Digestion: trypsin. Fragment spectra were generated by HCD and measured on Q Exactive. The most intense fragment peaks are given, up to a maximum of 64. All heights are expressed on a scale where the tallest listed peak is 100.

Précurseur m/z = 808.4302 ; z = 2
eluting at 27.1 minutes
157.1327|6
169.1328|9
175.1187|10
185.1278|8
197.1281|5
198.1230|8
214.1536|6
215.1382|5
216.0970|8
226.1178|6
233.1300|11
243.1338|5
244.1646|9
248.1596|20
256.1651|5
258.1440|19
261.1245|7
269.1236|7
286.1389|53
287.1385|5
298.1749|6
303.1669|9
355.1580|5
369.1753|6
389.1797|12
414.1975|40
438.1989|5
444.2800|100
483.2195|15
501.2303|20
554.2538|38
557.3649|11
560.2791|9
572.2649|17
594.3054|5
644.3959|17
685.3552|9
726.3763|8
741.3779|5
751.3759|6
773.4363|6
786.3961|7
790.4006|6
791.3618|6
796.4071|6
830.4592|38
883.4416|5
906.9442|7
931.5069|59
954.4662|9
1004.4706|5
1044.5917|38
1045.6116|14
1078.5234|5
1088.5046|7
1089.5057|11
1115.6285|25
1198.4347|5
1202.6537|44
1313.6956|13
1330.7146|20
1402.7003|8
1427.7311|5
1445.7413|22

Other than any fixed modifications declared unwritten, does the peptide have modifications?
Reportable modification: yes; carbamidomethylation on the N-terminus.

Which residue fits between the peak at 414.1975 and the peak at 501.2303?
Between the peaks lies a gap of 87.0328, matching serine (S), for which the residue mass is 87.0320.

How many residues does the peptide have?
Residues: 15.

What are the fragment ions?
  444.28 y4
  931.51 y9
  286.14 b2
  1202.65 y12
  414.20 b3
  554.25 b5-H2O
  830.46 y8
  1044.59 y10
  1115.63 y11
  1445.74 y14
  248.16 y2
  1330.71 y13
  501.23 b4
  258.14 a2
  644.40 y6
  572.26 b5
  483.22 b4-H2O
  1313.70 y13-NH3
  557.36 y5
  169.13 int(PV-CO)
  685.36 b6
  185.13 int(AL)
  216.10 int(QS)
  786.40 b7
  157.13 int(AL-CO)
  298.17 int(SLP)
  773.44 y7
  1427.73 y14-H2O
  197.13 int(PV)
  215.14 int(LT)

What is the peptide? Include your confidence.
  [+57.0215]-IDQSALTGESLPVTK (prob. 90%)

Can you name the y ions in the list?
y2, y4, y5, y6, y7, y8, y9, y10, y11, y12, y13 and y14.

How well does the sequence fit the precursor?
The calculated m/z comes out at 808.4305, for an error of -0.4 ppm.